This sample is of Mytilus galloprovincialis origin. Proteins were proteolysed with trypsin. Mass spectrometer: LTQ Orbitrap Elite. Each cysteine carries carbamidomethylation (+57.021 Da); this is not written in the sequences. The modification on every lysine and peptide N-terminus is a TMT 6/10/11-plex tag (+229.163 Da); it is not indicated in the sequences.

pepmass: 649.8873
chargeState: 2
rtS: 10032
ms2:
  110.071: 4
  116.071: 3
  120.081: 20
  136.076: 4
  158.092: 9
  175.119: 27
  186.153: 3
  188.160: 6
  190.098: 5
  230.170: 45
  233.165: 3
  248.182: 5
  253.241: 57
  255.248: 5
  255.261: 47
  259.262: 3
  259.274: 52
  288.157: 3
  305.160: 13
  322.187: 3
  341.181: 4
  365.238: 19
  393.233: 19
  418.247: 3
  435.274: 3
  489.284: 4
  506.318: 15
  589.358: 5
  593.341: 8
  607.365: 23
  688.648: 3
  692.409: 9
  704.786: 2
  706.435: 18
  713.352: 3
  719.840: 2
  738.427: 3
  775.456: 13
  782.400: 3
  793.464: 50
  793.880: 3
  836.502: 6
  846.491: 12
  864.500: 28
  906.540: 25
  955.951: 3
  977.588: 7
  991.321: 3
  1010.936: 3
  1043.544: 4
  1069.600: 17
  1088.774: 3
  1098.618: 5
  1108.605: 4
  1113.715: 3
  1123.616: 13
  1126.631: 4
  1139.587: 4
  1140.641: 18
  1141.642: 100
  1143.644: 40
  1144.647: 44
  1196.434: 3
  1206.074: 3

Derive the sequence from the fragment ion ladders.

The precursor ion (m/z 649.8873, charge 2+) has a neutral mass of 1297.760 Da.

Stepping through the y ions from the C-terminus, beginning from water plus a proton (19.018):
y1 175.119: +156.101 = R
y2 322.187: +147.068 = F
y3 435.274: +113.087 = L/I
y5 593.341: +158.067 = possibly A + S, or G + T (order not shown)
y6 692.409: +99.068 = V
y8 906.540: +214.131 = possibly L/I + T (order not shown)
Interval from the last y ion to the full peptide (MH+): 392.23 = Y with the terminal +229.16

b series from the N-terminal end, starting value H+ (1.007):
b1 393.233: +392.226 = Y with the terminal +229.16
b2 506.318: +113.085 = L/I
b3 607.365: +101.047 = T
b4 706.435: +99.070 = V
b5 793.464: +87.029 = S
b6 864.500: +71.036 = A
b7 977.588: +113.088 = L/I
MH+ minus water minus the last b ion: 303.17 = possibly F + R (order not shown)

So the match is YLTVSALFR, and its mass works out to 1297.760 Da. Telling L from I takes more than these masses.

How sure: 0.99
Peak labels: y(1) = 175.119, y(2) = 322.187, y(3) = 435.274, y(5) = 593.341, y(6) = 692.409, y(8) = 906.540, b(1) = 393.233, b(2) = 506.318, b(3) = 607.365, b(4) = 706.435, b(5) = 793.464, b(6) = 864.500, b(7) = 977.588, y(1)-NH3 = 158.092, y(2)-NH3 = 305.160, y(3)-NH3 = 418.247, y(4)-NH3 = 489.284, b(3)-H2O = 589.358, b(5)-H2O = 775.456, b(6)-H2O = 846.491, a(1) = 365.238, a(6) = 836.502, internal TVS = 288.157, imm F = 120.081, imm Y = 136.076, tag ion = 230.170